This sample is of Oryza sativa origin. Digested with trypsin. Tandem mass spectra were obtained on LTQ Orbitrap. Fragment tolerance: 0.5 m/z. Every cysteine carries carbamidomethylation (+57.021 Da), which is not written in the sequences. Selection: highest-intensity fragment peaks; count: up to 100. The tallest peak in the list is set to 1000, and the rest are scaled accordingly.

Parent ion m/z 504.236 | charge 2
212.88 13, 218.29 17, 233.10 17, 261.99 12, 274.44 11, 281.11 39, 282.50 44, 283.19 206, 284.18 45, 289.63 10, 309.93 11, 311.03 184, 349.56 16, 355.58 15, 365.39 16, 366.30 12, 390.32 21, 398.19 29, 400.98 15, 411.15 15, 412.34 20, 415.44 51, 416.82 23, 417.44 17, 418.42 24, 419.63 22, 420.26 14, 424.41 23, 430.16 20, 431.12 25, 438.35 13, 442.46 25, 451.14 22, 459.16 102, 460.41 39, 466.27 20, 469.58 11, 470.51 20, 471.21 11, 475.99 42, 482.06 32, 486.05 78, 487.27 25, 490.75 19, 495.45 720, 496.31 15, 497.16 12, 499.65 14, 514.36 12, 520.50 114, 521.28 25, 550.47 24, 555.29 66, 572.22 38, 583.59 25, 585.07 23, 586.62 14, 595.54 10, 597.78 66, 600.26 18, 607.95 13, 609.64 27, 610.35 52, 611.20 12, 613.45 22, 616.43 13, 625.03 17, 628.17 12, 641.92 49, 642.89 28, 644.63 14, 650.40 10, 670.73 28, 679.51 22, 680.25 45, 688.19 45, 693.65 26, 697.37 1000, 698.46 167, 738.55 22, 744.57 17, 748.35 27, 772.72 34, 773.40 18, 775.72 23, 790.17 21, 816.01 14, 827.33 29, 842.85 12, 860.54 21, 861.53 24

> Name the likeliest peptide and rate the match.
FYSNMFAK - 0.99

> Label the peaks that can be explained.
- y6, 697.37
- precursor-H2O++, 495.45
- a2, 283.19
- b2, 311.03
- y6 iso1, 698.46
- y5, 610.35
- b3, 398.19
- b7, 861.53
- y7, 860.54
- y5 iso1, 611.20

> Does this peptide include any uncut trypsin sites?
The peptide contains none.

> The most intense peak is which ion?
For m/z 697.37, the assignment is y6: the last 6 residues (SNMFAK), charge 1+.